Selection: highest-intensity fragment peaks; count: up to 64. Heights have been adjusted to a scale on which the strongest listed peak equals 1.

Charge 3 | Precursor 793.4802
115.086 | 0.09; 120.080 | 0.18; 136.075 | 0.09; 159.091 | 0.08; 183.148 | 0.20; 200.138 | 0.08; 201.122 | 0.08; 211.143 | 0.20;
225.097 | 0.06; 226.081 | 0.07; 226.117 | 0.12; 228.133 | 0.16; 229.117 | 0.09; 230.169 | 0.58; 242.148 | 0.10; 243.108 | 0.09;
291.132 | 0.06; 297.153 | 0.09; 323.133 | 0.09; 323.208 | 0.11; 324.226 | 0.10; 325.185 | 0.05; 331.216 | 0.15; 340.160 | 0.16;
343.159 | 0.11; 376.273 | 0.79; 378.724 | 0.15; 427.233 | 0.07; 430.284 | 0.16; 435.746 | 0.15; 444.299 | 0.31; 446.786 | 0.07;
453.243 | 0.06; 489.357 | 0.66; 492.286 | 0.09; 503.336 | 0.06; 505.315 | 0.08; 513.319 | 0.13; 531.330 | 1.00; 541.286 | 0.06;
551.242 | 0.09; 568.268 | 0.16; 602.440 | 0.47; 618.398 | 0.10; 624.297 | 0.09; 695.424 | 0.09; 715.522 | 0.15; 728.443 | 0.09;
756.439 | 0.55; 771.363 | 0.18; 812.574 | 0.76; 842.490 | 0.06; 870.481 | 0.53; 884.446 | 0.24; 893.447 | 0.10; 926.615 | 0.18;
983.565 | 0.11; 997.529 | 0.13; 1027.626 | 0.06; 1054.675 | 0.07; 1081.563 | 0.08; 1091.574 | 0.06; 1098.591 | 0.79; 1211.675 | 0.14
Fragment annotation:
| m/z | ion |
|---|---|
| 183.15 | internal PL-CO |
| 200.14 | internal NI-CO |
| 201.12 | internal IS |
| 211.14 | internal PL |
| 226.12 | internal PQ |
| 228.13 | internal NI |
| 229.12 | internal ID |
| 230.17 | whole tag |
| 242.15 | internal LQ |
| 243.11 | internal QN |
| 324.23 | internal PLL |
| 325.19 | internal NPL |
| 331.22 | b1+ |
| 340.16 | internal PQN |
| 343.16 | internal NID |
| 376.27 | y1+ |
| 444.30 | b2+ |
| 453.24 | internal PQNI |
| 489.36 | y2+ |
| 503.34 | a3+ |
| 513.32 | b3-H2O+ |
| 531.33 | b3+ |
| 568.27 | internal PQNID |
| 602.44 | y3+ |
| 715.52 | y4+ |
| 728.44 | a5+ |
| 756.44 | b5+ |
| 812.57 | y5+ |
| 842.49 | a6+ |
| 870.48 | b6+ |
| 926.62 | y6+ |
| 983.57 | b7+ |
| 1054.68 | y7+ |
| 1081.56 | b8-NH3+ |
| 1098.59 | b8+ |
| 1211.68 | b9+ |
Peptide: [+229.1629]-TISPQNIDILQNPLLIK[+229.1629]
Est. probability: 0.99
Elemental formula: C103[13C]8H190N24[15N]2O30 | Share of listed intensity explained: 77% | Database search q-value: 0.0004 | Precursor neutral mass: 2377.419 Da | Order taken from the database: P4-Q5
Probably mixed in: [+229.1629]-C[+57.0215]YAFLLVQEPAQIIEK[+229.1629] (3+, m/z 794.11): y2+ 505.32, y3+ 618.40, b3+ 624.30, b4+ 771.36, b5+ 884.45, b6+ 997.53, y7+ 1027.63

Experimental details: enzyme=trypsin. The spectra were recorded with HCD fragmentation.